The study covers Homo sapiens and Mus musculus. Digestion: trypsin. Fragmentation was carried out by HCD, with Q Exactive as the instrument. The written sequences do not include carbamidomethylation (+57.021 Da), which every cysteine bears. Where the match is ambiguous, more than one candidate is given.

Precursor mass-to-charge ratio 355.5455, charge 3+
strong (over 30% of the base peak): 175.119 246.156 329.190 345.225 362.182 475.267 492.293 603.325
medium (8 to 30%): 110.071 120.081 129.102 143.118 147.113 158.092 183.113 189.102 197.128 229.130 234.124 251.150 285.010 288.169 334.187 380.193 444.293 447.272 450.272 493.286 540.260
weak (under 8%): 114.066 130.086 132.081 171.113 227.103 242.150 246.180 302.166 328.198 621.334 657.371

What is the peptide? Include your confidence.
ELHLQVVAR
Conf.: 99%
Lower-ranked matches: none

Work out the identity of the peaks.
110.071 = Imm-H, 143.118 = internal VA-CO, 158.092 = y(1)-NH3, 171.113 = internal VA, 175.119 = y(1), 229.130 = y(2)-NH3, 242.150 = internal LQ, 246.156 = y(2), 251.150 = internal LH, 302.166 = b(5)-H2O^2, 328.198 = y(3)-NH3, 345.225 = y(3), 362.182 = b(3)-H2O, 380.193 = b(3), 444.293 = y(4), 475.267 = b(4)-H2O, 492.293 = internal LHLQ, 603.325 = b(5)-H2O, 621.334 = b(5)

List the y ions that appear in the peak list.
y1, y2, y3 and y4.

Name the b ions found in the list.
b3 and b5.

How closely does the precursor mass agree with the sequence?
m/z (calc) = 355.5452; error = +0.8 ppm.